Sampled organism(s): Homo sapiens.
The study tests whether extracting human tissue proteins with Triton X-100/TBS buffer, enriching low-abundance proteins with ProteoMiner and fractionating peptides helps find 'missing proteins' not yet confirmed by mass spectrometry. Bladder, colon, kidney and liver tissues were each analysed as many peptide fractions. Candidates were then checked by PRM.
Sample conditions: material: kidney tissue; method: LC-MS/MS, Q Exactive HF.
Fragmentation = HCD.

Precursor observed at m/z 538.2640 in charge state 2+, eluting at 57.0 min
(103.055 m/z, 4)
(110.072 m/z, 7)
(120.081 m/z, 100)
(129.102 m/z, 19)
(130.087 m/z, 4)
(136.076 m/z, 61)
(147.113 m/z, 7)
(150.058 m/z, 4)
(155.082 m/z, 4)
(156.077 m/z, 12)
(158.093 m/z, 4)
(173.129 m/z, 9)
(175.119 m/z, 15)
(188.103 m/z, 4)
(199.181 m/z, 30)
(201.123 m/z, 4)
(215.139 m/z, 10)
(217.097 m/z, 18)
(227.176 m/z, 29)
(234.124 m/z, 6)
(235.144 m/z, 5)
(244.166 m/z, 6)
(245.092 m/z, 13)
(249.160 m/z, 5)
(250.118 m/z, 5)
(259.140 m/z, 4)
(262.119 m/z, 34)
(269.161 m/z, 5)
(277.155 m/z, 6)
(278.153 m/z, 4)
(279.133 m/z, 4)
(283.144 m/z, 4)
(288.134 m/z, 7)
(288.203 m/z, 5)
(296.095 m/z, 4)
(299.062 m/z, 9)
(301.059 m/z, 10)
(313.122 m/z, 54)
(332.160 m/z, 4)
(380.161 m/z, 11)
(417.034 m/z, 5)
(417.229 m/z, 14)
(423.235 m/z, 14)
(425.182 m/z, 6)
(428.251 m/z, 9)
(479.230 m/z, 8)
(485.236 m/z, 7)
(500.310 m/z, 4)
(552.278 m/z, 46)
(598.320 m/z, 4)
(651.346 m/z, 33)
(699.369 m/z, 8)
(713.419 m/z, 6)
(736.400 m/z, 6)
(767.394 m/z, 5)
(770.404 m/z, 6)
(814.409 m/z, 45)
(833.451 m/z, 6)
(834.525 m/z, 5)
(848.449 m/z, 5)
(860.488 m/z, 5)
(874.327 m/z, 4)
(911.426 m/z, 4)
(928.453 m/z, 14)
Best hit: FNYVEFTR (confidence 99%)
Mods: none; Error: +0.0 ppm; Share of listed intensity explained: 49%; Source protein: Myosin regulatory light polypeptide 9 (MYL9, P24844); Taxon: Homo sapiens
Explained peaks:
- Imm-F, 120.08
- Imm-Y, 136.08
- y(4), 552.28
- y(6), 814.41
- b(2), 262.12
- y(5), 651.35
- y(1), 175.12
- y(7), 928.45
- y(3), 423.24
- b(2)-NH3, 245.09
- a(2), 234.12
- b(3), 425.18
- y(2)-NH3, 259.14
- y(1)-NH3, 158.09
- y(7)-NH3, 911.43